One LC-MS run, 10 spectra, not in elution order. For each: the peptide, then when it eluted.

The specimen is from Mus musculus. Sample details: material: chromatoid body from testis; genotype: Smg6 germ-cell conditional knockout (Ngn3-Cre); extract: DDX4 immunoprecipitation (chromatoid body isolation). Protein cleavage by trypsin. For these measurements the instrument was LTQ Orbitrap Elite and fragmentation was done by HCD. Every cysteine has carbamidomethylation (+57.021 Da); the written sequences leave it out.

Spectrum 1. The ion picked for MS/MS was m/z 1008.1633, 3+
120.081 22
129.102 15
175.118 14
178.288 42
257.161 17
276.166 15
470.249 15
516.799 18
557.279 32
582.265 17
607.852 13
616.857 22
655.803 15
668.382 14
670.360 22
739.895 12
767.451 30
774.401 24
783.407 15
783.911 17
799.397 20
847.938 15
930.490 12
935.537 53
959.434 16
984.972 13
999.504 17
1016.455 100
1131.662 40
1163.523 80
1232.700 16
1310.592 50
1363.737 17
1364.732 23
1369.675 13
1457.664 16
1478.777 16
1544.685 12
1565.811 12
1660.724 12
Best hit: AGGVGGLRVPAPVTMDSFFFGCELSGHTR
Assignment confidence: near certain
Next best: none
What each peak is: 120.081 = imm(F) | 175.118 = y1 | 276.166 = y2 | 470.249 = y4 | 516.799 = b12++ | 557.279 = y5 | 582.265 = y10++ | 607.852 = b14-H2O++ | 616.857 = b14++ | 655.803 = y11++ | 668.382 = b8 | 670.360 = y6 | 739.895 = b16++ | 767.451 = b9 | 774.401 = b17-H2O++ | 783.407 = b17++ | 783.911 = b17++ isotope | 799.397 = y7 | 847.938 = b18-H2O++ | 935.537 = b11 | 959.434 = y8 | 1016.455 = y9 | 1131.662 = b13 | 1163.523 = y10 | 1232.700 = b14 | 1310.592 = y11 | 1363.737 = b15 | 1364.732 = b15 isotope | 1457.664 = y12 | 1478.777 = b16 | 1544.685 = y13 | 1565.811 = b17
Eluted at 29.8 min

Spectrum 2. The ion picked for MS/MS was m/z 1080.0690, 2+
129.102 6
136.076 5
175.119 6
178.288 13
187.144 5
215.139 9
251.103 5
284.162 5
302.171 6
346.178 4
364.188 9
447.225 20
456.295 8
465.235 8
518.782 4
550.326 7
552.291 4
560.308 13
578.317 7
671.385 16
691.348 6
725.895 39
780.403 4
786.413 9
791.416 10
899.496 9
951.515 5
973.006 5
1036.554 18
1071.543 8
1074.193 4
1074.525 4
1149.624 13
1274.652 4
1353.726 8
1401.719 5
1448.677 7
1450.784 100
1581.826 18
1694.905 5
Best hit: TLSYLMPGFIHLDSQPLAR
Assignment confidence: near certain
Next best: none
What each peak is: 136.076 = imm(Y) | 175.119 = y1 | 187.144 = a2 | 215.139 = b2 | 251.103 = SY internal | 284.162 = b3-H2O | 302.171 = b3 | 346.178 = LSY-H2O internal | 364.188 = LSY internal | 447.225 = b4-H2O | 456.295 = y4 | 465.235 = b4 | 518.782 = y9++ | 550.326 = a5 | 552.291 = PGFIH internal | 560.308 = b5-H2O | 578.317 = b5 | 671.385 = y6 | 691.348 = b6-H2O | 725.895 = y13++ | 786.413 = y7 | 791.416 = y14++ | 899.496 = y8 | 973.006 = y17++ | 1036.554 = y9 | 1353.726 = y12 | 1450.784 = y13 | 1581.826 = y14 | 1694.905 = y15
Eluted at 28.9 min

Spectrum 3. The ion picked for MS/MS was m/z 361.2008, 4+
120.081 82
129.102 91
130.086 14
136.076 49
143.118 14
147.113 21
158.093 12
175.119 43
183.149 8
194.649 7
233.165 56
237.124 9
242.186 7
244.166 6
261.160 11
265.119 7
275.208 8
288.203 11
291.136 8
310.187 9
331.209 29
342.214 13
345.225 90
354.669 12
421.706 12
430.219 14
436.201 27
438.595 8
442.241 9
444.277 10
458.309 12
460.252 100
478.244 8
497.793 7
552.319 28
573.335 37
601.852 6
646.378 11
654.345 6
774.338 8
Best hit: YTEHKDIPLGIR
Assignment confidence: near certain
Next best: none
What each peak is: 136.076 = imm(Y) | 158.093 = y1-NH3 | 175.119 = y1 | 237.124 = a2 | 265.119 = b2 | 288.203 = y2 | 345.225 = y3 | 458.309 = y4 | 774.338 = b6
Eluted at 12.2 min

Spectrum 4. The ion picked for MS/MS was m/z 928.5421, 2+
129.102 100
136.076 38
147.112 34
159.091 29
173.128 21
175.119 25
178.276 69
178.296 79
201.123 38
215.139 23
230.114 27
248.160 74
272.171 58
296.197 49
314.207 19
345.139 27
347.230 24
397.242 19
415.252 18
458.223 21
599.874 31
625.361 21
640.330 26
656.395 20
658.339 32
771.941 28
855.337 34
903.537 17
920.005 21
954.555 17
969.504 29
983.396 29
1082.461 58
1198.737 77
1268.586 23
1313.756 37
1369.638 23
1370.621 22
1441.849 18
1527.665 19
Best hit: LSLTQDPVVKVSEIVTK
Assignment confidence: near certain
Next best: none
What each peak is: 129.102 = y1-H2O | 147.112 = y1 | 173.128 = a2 | 201.123 = b2 | 215.139 = LT internal | 230.114 = TQ internal | 248.160 = y2 | 296.197 = b3-H2O | 314.207 = b3 | 345.139 = TQD internal | 347.230 = y3 | 397.242 = b4-H2O | 415.252 = b4 | 458.223 = LTQD internal | 599.874 = y11++ | 625.361 = b12-H2O++ | 640.330 = b6-H2O | 658.339 = b6 | 771.941 = y14++ | 903.537 = y8 | 1198.737 = y11 | 1313.756 = y12
Eluted at 23.5 min

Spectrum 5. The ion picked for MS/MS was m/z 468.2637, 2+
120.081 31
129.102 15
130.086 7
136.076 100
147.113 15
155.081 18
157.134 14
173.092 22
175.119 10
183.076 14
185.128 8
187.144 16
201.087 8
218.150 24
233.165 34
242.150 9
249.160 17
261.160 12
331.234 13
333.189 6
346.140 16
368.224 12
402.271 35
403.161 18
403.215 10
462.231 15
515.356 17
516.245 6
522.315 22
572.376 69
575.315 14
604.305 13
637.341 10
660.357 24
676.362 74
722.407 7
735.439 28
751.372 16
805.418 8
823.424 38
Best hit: EAYGLALAK
Assignment confidence: near certain
Next best: none
What each peak is: 129.102 = y1-H2O | 130.086 = y1-NH3 | 136.076 = imm(Y) | 147.113 = y1 | 157.134 = LA-CO internal | 173.092 = a2 | 183.076 = b2-H2O | 185.128 = LA internal | 201.087 = b2 | 218.150 = y2 | 242.150 = GLA internal | 331.234 = y3 | 346.140 = b3-H2O | 368.224 = y7++ | 402.271 = y4 | 403.161 = b4-H2O | 515.356 = y5 | 516.245 = b5-H2O | 572.376 = y6 | 735.439 = y7
Likely also present: IFTIESAR, charge 2, m/z 468.76; its peaks: 175.119 = y1 | 261.160 = b2 | 333.189 = y3 | 462.231 = y4 | 575.315 = y5 | 676.362 = y6
Eluted at 15.8 min

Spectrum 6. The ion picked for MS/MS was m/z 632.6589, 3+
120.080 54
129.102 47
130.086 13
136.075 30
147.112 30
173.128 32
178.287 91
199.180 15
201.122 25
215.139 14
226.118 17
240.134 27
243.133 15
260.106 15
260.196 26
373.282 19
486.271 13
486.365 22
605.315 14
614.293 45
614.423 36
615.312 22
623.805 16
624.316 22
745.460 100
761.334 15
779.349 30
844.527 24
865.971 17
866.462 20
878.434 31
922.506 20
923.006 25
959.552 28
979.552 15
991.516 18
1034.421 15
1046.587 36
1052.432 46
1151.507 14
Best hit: EKFMQDASDVMQLLLK
Assignment confidence: near certain
Next best: none
What each peak is: 120.080 = imm(F) | 129.102 = y1-H2O | 130.086 = y1-NH3 | 147.112 = y1 | 240.134 = b2-H2O | 260.106 = MQ internal | 260.196 = y2 | 373.282 = y3 | 486.271 = MQLL internal | 486.365 = y4 | 614.423 = y5 | 745.460 = y6 | 761.334 = b6-H2O | 779.349 = b6 | 844.527 = y7 | 959.552 = y8 | 1034.421 = b9-H2O | 1046.587 = y9 | 1052.432 = b9 | 1151.507 = b10
Eluted at 33.9 min

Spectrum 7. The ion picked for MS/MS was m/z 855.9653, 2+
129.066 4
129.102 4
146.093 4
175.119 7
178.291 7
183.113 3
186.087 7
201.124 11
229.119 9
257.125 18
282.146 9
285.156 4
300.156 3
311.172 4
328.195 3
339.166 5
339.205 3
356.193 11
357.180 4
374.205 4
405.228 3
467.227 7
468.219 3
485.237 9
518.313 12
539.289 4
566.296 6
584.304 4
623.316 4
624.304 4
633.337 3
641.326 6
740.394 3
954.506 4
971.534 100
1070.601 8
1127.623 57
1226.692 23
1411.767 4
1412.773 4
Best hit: EVAGQVGVPLQDLMVR
Assignment confidence: near certain
Next best: none
What each peak is: 129.066 = AG internal | 175.119 = y1 | 186.087 = GQ internal | 201.124 = a2 | 229.119 = b2 | 257.125 = AGQ internal | 282.146 = b3-H2O | 285.156 = GQV internal | 300.156 = b3 | 339.166 = b4-H2O | 339.205 = PLQ internal | 356.193 = VAGQ internal | 357.180 = b4 | 405.228 = y3 | 467.227 = b5-H2O | 485.237 = b5 | 518.313 = y4 | 566.296 = b6-H2O | 584.304 = b6 | 623.316 = b7-H2O | 624.304 = b7-NH3 | 633.337 = y5 | 641.326 = b7 | 740.394 = b8 | 954.506 = y8-NH3 | 971.534 = y8 | 1070.601 = y9 | 1127.623 = y10 | 1226.692 = y11 | 1411.767 = y13 | 1412.773 = y13 isotope
Eluted at 26.1 min

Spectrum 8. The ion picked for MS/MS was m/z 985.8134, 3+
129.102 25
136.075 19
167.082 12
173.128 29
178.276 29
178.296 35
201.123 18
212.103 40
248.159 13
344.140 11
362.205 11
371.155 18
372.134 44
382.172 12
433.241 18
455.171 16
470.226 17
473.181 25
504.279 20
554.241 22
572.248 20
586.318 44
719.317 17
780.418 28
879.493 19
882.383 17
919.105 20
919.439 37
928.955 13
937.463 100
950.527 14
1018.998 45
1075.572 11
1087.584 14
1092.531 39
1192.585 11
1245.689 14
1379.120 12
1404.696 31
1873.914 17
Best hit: SIPNCTVFYPSDAVSTEHAVYLAANTK
Assignment confidence: near certain
Next best: none
What each peak is: 129.102 = y1-H2O | 136.075 = imm(Y) | 173.128 = a2 | 201.123 = b2 | 212.103 = PN internal | 248.159 = y2 | 362.205 = y3 | 371.155 = PSDA internal | 372.134 = PNC internal | 433.241 = y4 | 470.226 = PSDAV internal | 473.181 = PNCT internal | 504.279 = y5 | 554.241 = b5-H2O | 572.248 = b5 | 719.317 = PNCTVF internal | 780.418 = y7 | 879.493 = y8 | 919.105 = y25+++ | 919.439 = b8 | 928.955 = y18-NH3++ | 937.463 = y18++ | 950.527 = y9 | 1018.998 = y19++ | 1087.584 = y10 | 1092.531 = y20++ | 1192.585 = y22++ | 1404.696 = y13 | 1873.914 = y18
Eluted at 24.8 min

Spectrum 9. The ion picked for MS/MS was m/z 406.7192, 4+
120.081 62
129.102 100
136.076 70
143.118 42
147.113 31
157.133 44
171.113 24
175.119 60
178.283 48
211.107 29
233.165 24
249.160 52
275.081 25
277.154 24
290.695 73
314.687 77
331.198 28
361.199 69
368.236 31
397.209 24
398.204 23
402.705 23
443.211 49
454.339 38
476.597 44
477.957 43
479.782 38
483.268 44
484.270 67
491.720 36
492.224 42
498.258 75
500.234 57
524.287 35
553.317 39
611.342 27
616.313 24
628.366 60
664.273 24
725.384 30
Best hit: KKPTGLNCNLHWR
Assignment confidence: near certain
Next best: none
What each peak is: 129.102 = b2++ | 175.119 = y1 | 361.199 = y2 | 443.211 = y6++ | 491.720 = y7-NH3++ | 492.224 = y7-NH3++ isotope | 498.258 = y3 | 500.234 = y7++ | 611.342 = y4 | 725.384 = y5
Eluted at 10.9 min

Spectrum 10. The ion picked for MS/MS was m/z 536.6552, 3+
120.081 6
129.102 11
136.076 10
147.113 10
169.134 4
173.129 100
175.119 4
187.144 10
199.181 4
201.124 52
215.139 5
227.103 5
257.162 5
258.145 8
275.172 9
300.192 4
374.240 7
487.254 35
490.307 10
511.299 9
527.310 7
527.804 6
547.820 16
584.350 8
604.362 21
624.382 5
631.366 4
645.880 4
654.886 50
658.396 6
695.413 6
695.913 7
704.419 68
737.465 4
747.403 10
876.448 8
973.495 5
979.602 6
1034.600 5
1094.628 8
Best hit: SLVTLDGGKLIHVQK
Assignment confidence: near certain
Next best: none
What each peak is: 129.102 = y1-H2O | 147.113 = y1 | 173.129 = a2 | 187.144 = TL-CO internal | 201.124 = b2 | 215.139 = TL internal | 257.162 = y2-H2O | 258.145 = y2-NH3 | 275.172 = y2 | 300.192 = b3 | 374.240 = y3 | 490.307 = y9++ | 511.299 = y4 | 547.820 = y10++ | 604.362 = y11++ | 624.382 = y5 | 645.880 = y12-H2O++ | 654.886 = y12++ | 658.396 = b13-H2O++ | 695.413 = y13-H2O++ | 695.913 = y13-NH3++ | 704.419 = y13++ | 737.465 = y6 | 979.602 = y9 | 1094.628 = y10
Eluted at 17.9 min